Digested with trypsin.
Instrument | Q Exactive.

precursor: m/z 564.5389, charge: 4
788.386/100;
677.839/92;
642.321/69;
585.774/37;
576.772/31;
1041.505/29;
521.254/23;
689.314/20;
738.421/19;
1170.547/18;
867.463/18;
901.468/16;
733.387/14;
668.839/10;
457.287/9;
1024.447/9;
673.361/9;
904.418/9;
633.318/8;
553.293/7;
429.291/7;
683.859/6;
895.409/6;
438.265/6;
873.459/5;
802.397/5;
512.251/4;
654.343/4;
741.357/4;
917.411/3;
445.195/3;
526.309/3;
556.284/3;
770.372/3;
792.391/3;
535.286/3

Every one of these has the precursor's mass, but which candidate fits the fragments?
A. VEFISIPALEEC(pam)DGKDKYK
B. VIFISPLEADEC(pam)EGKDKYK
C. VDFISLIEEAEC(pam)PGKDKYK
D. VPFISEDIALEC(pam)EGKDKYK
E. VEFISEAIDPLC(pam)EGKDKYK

Result: D, VPFISEDIALEC(pam)EGKDKYK. b and y ions matched to peaks: 3 for A, 8 for B, 3 for C, 14 for D and 6 for E.

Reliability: 0.90
Annotated peaks:
mz,ion
438.27,y3
445.20,internal ISED
457.29,b4
512.25,y8-H2O^2+
521.25,y8^2+
526.31,b5-H2O
535.29,y4-H2O
553.29,y4
576.77,y9-H2O^2+
585.77,y9^2+
633.32,y10-H2O^2+
642.32,y10^2+
668.84,y11-H2O^2+
673.36,b6
677.84,y11^2+
689.31,internal PFISED
738.42,y6
770.37,b7-H2O
788.39,b7
867.46,y7
901.47,b8
1041.51,y8
1170.55,y9